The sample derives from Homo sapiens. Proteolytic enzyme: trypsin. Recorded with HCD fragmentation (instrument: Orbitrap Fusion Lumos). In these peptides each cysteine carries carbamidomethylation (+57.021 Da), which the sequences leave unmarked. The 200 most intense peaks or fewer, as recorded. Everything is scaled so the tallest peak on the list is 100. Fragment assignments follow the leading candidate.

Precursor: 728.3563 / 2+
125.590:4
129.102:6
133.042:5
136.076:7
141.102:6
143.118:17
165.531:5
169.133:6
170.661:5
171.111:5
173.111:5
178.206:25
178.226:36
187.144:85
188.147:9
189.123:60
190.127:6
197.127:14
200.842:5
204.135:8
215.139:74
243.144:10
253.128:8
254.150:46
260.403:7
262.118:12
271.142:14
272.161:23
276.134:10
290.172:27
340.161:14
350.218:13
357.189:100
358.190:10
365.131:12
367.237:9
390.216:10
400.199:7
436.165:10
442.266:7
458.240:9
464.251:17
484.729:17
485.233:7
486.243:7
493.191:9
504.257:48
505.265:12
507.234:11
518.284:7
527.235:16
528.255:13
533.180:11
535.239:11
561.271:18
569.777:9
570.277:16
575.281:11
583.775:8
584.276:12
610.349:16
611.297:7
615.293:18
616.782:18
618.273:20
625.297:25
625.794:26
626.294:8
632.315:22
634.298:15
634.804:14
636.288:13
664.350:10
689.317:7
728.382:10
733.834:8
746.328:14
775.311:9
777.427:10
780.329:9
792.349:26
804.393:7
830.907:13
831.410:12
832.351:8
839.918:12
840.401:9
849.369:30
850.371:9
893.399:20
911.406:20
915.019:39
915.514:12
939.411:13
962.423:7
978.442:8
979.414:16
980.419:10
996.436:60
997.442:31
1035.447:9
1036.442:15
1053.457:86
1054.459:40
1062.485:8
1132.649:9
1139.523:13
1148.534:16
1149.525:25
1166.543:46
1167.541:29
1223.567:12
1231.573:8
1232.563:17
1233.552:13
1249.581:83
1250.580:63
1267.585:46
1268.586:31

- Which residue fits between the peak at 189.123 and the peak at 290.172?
  Gap of 101.049 observed, consistent with residue mass 101.048 for threonine (T).

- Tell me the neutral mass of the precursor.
  In daltons, 1454.698, from (m/z − 1.00728) × 2.

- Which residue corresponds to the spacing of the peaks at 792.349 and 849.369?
  The observed gap, 57.020, agrees with the residue mass of glycine (G), 57.021.

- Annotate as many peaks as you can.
  y2 +IG (189.123), y3 +T (290.172), b2 +NK(gg) (357.189), b3 +F (504.257), b4 +Q (632.315), b5 +C (792.349), b6 +G (849.369), b7 +F (996.436), b8 +G (1053.457), b8^2 (527.235), b9 +L (1166.543), b9^2 (583.775), b10 +T (1267.585), b10^2 (634.298), y2-H2O (171.111), y3-H2O (272.161), y5-H2O (442.266), b2-NH3 (340.161), b3-H2O (486.243), b4-NH3 (615.293), b6-NH3 (832.351), b7-NH3 (979.414), b8-H2O (1035.447), b8-NH3 (1036.442), b9-H2O (1148.534), b9-NH3 (1149.525), b10-H2O (1249.581), b10-H2O^2 (625.297), int. LT-CO (187.144), int. LT-H2O (197.127), int. LT (215.139), int. GFG (262.118), int. FQ (276.134), int. CGF (365.131), int. K(gg)F (390.216), int. FQC (436.165), immonium C(cam) (133.042), int. LT-CO+i (188.147), y2+i (190.127), b2+i (358.190), b3+i (505.265), b9^2+i (584.276), b10-H2O^2+i (625.794), b10-H2O^2+2i (626.294), b10^2+i (634.804), b6+i (850.371), b7-NH3+i (980.419), b7+i (997.442), b8+i (1054.459), b9+i (1167.541), b10-H2O+i (1250.580), b10+i (1268.586)

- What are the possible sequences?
  NK(gg)FQCGFGLTIG
How sure: 0.99
Other possibilities: none close

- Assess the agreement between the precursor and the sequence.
  Theoretical m/z = 728.3561, thus error = +0.3 ppm.

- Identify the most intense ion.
  The annotation at m/z 357.189 is b2, which stands for the first 2 residues (NK), charge 1+.

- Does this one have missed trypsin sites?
  Missed sites: 0.

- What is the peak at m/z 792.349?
  The peak at m/z 792.349 is b5: the first 5 residues (NKFQC), charge 1+.